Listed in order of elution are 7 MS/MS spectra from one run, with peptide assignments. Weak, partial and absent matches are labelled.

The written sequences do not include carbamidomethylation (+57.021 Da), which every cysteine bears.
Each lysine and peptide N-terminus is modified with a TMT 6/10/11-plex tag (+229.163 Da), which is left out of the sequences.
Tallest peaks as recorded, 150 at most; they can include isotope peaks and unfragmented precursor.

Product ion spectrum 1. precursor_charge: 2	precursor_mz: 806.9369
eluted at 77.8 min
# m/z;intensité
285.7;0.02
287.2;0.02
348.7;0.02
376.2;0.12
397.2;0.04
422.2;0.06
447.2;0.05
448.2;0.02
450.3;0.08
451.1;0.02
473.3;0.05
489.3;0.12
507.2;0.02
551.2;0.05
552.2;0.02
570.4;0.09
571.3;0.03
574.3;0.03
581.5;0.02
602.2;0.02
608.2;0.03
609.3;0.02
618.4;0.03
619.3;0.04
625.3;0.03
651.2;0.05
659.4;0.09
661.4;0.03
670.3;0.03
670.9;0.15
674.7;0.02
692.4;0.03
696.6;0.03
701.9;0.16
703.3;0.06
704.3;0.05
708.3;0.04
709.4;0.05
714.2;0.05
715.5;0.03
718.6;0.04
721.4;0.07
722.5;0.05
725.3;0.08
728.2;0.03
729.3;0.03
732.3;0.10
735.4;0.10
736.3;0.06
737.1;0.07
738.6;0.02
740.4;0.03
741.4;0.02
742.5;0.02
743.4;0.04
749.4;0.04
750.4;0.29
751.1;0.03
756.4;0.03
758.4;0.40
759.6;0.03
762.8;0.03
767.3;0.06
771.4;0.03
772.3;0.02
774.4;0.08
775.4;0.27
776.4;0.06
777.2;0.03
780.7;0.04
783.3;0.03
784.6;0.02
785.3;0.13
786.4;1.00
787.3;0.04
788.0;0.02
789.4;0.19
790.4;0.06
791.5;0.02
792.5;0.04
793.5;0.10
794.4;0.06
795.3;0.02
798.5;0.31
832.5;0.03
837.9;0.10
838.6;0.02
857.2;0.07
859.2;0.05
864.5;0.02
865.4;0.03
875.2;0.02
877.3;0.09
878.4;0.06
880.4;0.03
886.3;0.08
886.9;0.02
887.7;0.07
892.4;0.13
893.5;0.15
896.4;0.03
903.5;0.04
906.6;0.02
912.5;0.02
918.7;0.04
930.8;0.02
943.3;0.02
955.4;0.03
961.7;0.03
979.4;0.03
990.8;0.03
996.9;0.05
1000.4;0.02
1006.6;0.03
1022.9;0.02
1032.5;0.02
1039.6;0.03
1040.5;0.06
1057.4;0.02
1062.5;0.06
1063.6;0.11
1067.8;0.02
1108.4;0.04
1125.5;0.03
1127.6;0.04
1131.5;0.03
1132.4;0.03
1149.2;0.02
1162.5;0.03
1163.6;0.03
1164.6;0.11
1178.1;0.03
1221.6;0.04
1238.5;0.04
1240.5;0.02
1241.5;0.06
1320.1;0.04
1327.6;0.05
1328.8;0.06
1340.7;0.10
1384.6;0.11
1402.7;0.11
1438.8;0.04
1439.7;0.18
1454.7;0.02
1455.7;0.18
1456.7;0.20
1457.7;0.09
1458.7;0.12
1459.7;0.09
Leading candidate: GYTGQGVFSNVVR
Probability: 99%
PTMs: only the fixed ones | Bonds covered: 9 of 12 | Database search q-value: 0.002 | Specificity: one end was not made by the enzyme
Fragment matches:
mz,ion
775.4,b6-18
892.4,b7
793.5,b6
877.3,y8
450.3,b2
721.4,y6
878.4,y8 M+1
422.2,a2
1062.5,y10
794.4,b6 M+1
551.2,b3
1438.8,b12
608.2,b4
1163.6,y11
574.3,y5
1039.6,b8
287.2,b1
552.2,b3 M+1
451.1,b2 M+1

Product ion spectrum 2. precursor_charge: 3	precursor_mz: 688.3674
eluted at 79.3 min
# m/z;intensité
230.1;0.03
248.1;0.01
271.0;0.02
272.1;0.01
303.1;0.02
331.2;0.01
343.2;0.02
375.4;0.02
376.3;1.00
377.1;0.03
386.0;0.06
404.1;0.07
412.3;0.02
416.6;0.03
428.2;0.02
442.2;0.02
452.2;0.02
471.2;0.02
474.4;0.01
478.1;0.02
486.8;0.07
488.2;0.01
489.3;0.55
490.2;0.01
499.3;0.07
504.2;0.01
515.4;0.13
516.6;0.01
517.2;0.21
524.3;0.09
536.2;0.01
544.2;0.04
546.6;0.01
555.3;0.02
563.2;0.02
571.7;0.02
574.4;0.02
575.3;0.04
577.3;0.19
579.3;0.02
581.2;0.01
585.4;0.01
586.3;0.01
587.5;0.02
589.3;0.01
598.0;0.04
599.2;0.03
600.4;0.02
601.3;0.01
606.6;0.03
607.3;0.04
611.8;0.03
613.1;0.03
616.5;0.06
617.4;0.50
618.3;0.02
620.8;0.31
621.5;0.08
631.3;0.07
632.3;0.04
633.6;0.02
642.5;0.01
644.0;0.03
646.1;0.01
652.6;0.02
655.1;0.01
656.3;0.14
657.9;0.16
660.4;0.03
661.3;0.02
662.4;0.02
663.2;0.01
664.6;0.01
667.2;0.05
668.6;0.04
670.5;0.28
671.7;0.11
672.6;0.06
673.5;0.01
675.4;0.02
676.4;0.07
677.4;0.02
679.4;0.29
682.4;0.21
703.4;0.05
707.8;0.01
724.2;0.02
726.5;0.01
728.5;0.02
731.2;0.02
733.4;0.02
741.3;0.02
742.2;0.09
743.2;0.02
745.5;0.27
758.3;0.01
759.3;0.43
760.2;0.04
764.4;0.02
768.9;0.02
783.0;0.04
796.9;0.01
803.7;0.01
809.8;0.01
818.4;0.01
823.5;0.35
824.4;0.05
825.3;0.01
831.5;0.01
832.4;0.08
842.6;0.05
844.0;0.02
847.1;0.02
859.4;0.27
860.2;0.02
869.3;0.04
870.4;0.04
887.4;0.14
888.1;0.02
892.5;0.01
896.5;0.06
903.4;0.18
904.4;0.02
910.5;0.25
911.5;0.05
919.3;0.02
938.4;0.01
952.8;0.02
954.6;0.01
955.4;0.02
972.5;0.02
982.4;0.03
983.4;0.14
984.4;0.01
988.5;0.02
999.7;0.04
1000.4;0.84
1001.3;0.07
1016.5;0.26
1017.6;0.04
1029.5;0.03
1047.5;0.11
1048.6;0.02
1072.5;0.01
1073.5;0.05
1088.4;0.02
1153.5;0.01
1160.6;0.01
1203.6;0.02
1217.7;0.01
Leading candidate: TD[Dehydrated]GFAEAIHSPQVAGVPR
Probability: 50%
Other candidates: T[Dehydrated]DGFAEAIHSPQVAGVPR (prob. 35%); something unlisted (prob. 15%)
Fragment matches (top candidate):
mz,ion
823.5,y8
620.8,b10^2+
1016.5,b8
910.5,y9
682.4,precursor-18^3+
577.3,b9^2+
903.4,b7
887.4,b16-18^2+
515.4,y10-18^2+
1047.5,y10
524.3,y10^2+
832.4,b6
499.3,y5
616.5,y12^2+
896.5,b16^2+
824.4,y8 M+1
703.4,b5
911.5,y9 M+1
1017.6,b8 M+1
783.0,b13^2+
847.1,b15^2+
904.4,b7 M+1
1048.6,y10 M+1

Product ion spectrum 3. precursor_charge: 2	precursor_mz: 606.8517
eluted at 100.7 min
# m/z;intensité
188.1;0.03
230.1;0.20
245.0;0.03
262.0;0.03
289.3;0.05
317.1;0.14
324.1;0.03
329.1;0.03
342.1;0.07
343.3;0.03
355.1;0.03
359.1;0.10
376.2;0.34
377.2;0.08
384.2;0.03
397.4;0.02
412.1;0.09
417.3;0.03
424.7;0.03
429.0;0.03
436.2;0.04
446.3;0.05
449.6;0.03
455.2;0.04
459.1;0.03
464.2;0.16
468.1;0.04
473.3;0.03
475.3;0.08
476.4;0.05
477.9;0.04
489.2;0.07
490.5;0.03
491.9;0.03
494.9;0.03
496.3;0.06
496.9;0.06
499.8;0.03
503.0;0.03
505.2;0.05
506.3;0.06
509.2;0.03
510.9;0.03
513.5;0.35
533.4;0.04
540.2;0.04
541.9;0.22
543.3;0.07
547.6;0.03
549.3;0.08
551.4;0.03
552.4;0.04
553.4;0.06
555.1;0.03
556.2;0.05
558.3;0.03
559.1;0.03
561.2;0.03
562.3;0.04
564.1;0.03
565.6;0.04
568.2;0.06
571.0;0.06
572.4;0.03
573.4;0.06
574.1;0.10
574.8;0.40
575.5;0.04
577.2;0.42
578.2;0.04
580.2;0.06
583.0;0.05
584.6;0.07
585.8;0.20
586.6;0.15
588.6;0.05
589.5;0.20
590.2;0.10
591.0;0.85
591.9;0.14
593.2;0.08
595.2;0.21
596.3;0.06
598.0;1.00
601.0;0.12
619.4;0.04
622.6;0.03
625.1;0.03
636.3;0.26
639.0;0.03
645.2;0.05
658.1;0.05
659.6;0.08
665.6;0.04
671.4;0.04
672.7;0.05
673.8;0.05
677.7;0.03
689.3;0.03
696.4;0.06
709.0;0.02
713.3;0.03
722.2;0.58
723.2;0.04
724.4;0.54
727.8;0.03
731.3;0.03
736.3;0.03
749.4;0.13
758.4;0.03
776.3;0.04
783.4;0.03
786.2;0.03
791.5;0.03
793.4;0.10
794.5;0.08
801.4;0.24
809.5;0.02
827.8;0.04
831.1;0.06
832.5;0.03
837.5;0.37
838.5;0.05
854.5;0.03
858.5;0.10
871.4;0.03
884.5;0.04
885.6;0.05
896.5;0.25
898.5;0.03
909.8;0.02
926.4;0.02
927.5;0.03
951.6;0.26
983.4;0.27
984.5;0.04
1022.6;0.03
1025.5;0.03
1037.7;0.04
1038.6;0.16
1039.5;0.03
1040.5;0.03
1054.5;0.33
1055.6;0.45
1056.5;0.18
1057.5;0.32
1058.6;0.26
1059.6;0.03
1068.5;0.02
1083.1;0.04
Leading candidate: SFIFINSR
Probability: 99%
PTMs: only the fixed ones | Bonds covered: 7 of 7 | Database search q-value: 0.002
Fragment matches:
mz,ion
598.0,precursor-18^2+
724.4,b4
577.2,b3
837.5,b5
376.2,y3
951.6,b6
636.3,y5
896.5,y7
1038.6,b7
464.2,b2
317.1,b1
749.4,y6
359.1,y3-17
377.2,y3 M+1
549.3,a3
489.2,y4
838.5,b5 M+1
446.3,b2-18
436.2,a2
578.2,b3 M+1
262.0,y2
1039.5,b7 M+1

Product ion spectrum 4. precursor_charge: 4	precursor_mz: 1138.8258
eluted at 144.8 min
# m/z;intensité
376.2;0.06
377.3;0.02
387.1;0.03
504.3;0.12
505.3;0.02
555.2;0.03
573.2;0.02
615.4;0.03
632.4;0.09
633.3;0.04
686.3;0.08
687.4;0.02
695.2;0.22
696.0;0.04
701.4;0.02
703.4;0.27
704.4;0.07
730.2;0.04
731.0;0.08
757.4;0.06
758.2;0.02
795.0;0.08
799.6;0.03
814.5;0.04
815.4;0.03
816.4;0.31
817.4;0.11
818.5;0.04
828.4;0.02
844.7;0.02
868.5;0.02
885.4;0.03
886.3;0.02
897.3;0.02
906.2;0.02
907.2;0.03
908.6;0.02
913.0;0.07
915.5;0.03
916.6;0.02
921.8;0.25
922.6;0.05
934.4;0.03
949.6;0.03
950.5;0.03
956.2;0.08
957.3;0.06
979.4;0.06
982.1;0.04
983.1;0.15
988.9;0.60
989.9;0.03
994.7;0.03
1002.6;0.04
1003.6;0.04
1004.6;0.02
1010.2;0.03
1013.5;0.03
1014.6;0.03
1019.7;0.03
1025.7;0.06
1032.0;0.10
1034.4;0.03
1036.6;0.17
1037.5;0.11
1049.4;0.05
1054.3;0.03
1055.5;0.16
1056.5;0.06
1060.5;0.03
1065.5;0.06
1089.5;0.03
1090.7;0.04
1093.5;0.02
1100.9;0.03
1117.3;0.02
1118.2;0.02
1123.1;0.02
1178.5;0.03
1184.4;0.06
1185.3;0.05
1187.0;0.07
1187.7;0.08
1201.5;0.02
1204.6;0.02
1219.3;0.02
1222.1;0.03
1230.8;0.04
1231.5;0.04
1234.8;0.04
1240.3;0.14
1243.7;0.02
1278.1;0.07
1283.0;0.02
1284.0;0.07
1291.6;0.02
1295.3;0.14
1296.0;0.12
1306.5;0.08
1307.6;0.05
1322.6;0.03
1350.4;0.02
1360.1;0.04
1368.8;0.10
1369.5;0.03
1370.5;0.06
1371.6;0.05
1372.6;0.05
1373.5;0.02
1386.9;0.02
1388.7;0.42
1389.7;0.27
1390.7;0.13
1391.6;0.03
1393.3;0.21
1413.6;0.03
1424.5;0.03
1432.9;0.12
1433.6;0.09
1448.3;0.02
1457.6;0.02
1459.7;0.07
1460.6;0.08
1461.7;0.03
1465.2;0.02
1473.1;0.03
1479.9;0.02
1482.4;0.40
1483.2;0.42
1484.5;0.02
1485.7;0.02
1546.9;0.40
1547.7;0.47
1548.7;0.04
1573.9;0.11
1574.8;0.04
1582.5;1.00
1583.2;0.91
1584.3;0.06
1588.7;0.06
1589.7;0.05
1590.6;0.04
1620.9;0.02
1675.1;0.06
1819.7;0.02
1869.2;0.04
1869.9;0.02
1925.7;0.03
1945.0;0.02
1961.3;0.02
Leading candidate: VDTGVILEEGELKDDGEDSEM[Oxidation]QVEAPSDSSVIAQQK with an M+1 precursor
Probability: 90%
PTMs: oxidation on M21 | Bonds covered: 20 of 35
Fragment matches:
mz,ion
1582.5,b25^2+
1388.7,y11
1482.4,b23^2+
1546.9,b24^2+
816.4,y5
703.4,y4
1389.7,y11 M+1
921.8,b13^2+
695.2,y11^2+
1036.6,b15^2+
1240.3,y21^2+
1295.3,b20^2+
504.3,y2
1432.9,b22^2+
817.4,y5 M+1
1368.8,b21^2+
632.4,y3
1460.6,y12 M+1
1459.7,y12
704.4,y4 M+1
376.2,y1
1588.7,y13
1589.7,y13 M+1
633.3,y3 M+1
814.5,b6
1002.6,y7
915.5,y6
1089.5,y8
815.4,b6 M+1
505.3,y2 M+1
1291.6,y10
1204.6,y9
916.6,y6 M+1
701.4,b5

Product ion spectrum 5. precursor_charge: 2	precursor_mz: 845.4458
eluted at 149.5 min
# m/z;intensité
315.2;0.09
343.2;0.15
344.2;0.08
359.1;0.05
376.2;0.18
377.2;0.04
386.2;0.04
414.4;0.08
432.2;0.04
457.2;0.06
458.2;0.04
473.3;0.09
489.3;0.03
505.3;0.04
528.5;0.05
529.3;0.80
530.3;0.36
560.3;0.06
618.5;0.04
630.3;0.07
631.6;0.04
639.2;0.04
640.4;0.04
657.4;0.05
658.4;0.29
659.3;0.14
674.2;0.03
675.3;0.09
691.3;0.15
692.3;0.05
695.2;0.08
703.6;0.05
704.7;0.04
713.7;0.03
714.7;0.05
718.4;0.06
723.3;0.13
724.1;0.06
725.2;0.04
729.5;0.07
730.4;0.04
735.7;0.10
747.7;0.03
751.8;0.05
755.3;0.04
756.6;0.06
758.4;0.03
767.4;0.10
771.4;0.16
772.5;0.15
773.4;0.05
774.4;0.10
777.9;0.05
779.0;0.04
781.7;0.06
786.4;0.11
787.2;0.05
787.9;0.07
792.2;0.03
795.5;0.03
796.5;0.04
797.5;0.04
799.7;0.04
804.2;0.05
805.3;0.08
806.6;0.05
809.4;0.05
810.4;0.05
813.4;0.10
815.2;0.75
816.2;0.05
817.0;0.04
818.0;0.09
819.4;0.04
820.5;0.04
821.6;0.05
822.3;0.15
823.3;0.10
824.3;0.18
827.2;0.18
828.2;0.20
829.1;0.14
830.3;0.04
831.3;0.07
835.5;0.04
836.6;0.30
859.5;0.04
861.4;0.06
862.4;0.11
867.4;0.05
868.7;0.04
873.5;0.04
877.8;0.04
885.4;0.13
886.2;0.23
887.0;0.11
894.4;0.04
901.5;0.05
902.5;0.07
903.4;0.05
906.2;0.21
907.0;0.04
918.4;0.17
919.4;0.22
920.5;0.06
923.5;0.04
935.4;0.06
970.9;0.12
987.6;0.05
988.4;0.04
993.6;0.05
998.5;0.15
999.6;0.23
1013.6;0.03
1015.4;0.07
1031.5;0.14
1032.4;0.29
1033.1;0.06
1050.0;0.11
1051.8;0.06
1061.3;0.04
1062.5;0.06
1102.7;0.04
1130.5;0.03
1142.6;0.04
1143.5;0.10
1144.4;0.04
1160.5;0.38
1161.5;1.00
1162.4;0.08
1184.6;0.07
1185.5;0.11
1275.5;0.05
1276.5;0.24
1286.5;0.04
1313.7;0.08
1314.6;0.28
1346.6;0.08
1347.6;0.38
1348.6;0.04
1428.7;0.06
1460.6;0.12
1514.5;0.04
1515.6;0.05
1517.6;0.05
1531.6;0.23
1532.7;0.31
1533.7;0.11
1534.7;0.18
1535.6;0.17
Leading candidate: LADELGGLWENSR with an M+1 precursor
Probability: 98%
PTMs: only the fixed ones | Bonds covered: 10 of 12 | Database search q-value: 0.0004
Fragment matches:
mz,ion
529.3,b3
1160.5,y10
530.3,b3 M+1
658.4,b4
376.2,y3
918.4,y8
771.4,b5
691.3,y5
343.2,b1
998.5,b8
1031.5,y9
659.3,b4 M+1
885.4,b7
786.4,y6-18
1143.5,y10-17
315.2,a1
414.4,b2
1346.6,y12
1313.7,b10
630.3,a4
1184.6,b9
861.4,y7
1275.5,y11
359.1,y3-17
867.4,b7-18
787.2,y6-18 M+1
810.4,b6-18
692.3,y5 M+1
505.3,y4
1144.4,y10-17 M+1
377.2,y3 M+1
1142.6,y10-18
386.2,a2
1013.6,y9-18

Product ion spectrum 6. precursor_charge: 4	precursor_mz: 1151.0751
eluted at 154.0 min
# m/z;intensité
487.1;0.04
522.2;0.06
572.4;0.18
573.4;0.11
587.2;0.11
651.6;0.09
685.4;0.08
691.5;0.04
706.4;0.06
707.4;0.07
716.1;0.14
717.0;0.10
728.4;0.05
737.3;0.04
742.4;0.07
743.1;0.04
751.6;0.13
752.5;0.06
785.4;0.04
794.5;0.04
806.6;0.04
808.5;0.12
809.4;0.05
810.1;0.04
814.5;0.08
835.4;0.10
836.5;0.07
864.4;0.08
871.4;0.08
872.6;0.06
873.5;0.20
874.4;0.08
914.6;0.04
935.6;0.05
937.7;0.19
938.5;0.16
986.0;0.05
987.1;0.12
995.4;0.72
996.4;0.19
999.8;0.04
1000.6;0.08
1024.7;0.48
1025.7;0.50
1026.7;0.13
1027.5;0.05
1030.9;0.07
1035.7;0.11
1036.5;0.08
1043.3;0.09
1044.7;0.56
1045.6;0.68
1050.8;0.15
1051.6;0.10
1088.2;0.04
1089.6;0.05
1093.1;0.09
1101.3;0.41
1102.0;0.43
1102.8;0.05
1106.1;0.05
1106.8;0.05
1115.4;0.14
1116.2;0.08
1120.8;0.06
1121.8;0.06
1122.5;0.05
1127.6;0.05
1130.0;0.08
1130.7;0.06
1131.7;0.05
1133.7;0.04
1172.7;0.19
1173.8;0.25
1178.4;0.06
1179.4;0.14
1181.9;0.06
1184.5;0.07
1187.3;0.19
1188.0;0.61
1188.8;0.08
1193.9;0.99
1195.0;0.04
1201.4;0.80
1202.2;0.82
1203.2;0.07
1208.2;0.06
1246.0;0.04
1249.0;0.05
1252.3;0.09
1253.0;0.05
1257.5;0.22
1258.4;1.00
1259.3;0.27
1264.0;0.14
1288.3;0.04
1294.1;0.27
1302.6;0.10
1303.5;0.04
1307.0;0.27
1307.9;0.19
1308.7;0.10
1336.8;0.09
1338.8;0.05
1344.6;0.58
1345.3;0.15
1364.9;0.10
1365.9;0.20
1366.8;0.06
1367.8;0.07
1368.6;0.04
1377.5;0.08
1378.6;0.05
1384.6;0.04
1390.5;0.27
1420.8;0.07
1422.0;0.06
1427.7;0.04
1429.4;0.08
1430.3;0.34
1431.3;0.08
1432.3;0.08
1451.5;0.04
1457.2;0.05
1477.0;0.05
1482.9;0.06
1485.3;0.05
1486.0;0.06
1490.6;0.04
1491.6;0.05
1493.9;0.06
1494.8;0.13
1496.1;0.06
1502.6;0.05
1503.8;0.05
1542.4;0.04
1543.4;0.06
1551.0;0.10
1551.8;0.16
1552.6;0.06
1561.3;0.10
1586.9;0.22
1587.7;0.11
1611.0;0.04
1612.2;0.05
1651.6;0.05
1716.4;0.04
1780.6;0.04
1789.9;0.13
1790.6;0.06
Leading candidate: AYLEEHAEEEANEEDVLGDETEEEETKPIELPVK
Probability: 99%
PTMs: only the fixed ones | Bonds covered: 18 of 33 | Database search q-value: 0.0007 | Specificity: one end was not made by the enzyme
Fragment matches:
mz,ion
1201.4,y17^2+
1044.7,b16^2+
1025.7,b7-18
1024.7,y7
1101.3,b17^2+ or y25^3+
1187.3,b19^2+ or y27^3+
1172.7,b8 or y16^2+
937.7,b14^2+
572.4,y3
1050.8,y14^2+
1115.4,y15^2+
716.1,b10^2+
751.6,b11^2+
1026.7,b7-18 M+1
808.5,b12^2+
1551.0,y23^2+
835.4,b5
1364.9,y20^2+ or y8-17
651.6,b9^2+
1429.4,y21^2+
685.4,y4
1130.0,b18^2+
814.5,y5
836.5,b5 M+1
706.4,b4
1482.9,y9
1493.9,y22^2+

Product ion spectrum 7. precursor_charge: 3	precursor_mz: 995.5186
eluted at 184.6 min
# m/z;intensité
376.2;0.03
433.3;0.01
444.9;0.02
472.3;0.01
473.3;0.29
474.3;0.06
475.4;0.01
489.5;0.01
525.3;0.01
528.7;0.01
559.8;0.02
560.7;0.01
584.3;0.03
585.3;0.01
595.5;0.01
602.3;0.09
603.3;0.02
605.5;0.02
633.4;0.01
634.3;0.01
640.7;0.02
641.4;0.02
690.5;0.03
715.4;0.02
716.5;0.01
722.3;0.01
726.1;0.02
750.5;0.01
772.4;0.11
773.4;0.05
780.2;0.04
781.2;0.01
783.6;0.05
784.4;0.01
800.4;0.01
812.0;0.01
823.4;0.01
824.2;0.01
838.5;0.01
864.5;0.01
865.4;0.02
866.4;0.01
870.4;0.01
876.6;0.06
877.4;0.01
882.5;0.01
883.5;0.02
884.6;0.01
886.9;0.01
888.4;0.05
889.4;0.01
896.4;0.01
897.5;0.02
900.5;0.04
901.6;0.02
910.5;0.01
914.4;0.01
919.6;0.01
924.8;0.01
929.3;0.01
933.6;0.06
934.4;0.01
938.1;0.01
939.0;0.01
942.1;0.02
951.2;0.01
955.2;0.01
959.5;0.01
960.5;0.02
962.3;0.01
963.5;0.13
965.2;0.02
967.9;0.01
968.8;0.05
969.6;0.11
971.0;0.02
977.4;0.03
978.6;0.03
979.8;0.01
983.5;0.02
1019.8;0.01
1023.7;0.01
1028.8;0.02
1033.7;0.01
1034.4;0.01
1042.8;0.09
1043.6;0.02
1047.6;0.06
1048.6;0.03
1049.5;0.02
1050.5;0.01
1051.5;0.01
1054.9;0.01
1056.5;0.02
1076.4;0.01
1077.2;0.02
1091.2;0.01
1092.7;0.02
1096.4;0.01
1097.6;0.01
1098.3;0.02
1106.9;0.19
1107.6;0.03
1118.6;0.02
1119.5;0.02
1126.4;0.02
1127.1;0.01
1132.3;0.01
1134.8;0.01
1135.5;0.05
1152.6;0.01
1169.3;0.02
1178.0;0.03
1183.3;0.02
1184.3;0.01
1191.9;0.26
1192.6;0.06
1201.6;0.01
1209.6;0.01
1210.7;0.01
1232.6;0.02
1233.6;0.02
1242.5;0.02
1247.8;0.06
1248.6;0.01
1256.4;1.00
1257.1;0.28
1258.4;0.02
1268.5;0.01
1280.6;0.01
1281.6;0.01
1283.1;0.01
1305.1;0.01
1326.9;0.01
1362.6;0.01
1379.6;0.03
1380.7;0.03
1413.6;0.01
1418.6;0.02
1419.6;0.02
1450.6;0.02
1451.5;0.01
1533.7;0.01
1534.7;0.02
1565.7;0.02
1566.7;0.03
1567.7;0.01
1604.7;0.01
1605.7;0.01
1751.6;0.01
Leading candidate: AHVNVDIACAVADGENAFQGLEPK with an M+1 precursor
Probability: 90%
Other candidates: AHVNVDIACAVADGEN[Deamidated]AFQGLEPK (prob. 10%)
PTMs: only the fixed ones | Bonds covered: 12 of 23 | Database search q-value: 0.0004
Fragment matches (top candidate):
mz,ion
1256.4,b22^2+
473.3,y2
1191.9,b21^2+
1106.9,b19^2+
772.4,y5
1042.8,b18^2+
602.3,y3
1192.6,b9-17
876.6,b15^2+
933.6,b16^2+
474.3,y2 M+1
1047.6,y7
1135.5,b20^2+
773.4,y5 M+1
783.6,b13^2+
900.5,y6
584.3,y3-18
1048.6,y7 M+1
690.5,b11^2+
1379.6,b11
376.2,y1
1118.6,y8
901.6,y6 M+1
715.4,y4
1232.6,y9
883.5,y6-17
603.3,y3 M+1
640.7,b10^2+
1565.7,b13
1119.5,y8 M+1
585.3,y3-18 M+1
884.6,y6-17 M+1
716.5,y4 M+1

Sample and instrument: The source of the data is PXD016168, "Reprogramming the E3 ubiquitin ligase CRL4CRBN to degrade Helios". Sample organism: Homo sapiens. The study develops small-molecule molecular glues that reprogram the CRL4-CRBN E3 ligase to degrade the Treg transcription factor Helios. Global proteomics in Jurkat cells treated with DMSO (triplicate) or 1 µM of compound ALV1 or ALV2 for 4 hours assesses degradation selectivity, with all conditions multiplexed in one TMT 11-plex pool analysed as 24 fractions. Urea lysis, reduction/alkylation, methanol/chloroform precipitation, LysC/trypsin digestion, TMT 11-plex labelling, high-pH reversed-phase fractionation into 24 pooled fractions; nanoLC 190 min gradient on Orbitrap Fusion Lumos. Enzyme used for proteolysis: trypsin. Acquisition details: instrument Orbitrap Fusion Lumos, fragmentation CID. Fragment masses are of low resolution, good to about 0.5 m/z.